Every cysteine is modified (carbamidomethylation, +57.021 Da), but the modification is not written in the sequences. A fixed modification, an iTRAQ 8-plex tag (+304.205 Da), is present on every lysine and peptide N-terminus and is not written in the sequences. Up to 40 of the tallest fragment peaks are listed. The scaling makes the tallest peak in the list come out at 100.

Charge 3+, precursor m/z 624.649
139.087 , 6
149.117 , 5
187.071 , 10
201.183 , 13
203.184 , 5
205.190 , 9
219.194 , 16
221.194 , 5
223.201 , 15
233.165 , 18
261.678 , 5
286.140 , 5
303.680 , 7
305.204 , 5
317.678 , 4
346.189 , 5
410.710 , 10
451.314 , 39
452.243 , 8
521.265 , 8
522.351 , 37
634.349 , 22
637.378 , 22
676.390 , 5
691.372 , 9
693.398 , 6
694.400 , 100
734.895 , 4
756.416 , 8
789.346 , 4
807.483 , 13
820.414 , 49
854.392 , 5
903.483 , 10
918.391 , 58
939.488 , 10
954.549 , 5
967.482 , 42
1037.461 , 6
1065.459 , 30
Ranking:
1. M(ox)S(ph)LGEFIGDAK 99%
Theoretical neutral mass: 1870.9361 Da
Share of listed intensity explained: 75%
Bond coverage: 8 of 10
Peaks accounted for: 187.071: int(GE); 261.678: y(2)^2+; 286.140: int(IGD); 451.314: y(1); 452.243: b(1); 521.265: b(2)-H3PO4; 522.351: y(2); 634.349: b(3)-H3PO4; 637.378: y(3); 676.390: y(4)-H2O; 691.372: b(4)-H3PO4; 694.400: y(4); 789.346: b(4); 807.483: y(5); 820.414: b(5)-H3PO4; 854.392: b(5)-CH4SO; 918.391: b(5); 954.549: y(6); 967.482: b(6)-H3PO4; 1037.461: a(6); 1065.459: b(6)

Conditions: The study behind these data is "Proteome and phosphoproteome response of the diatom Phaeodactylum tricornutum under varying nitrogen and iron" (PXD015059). Species of origin: Phaeodactylum tricornutum. The sample: material: cells; fraction: fraction 1. The mass spectrometer was LTQ Orbitrap Velos.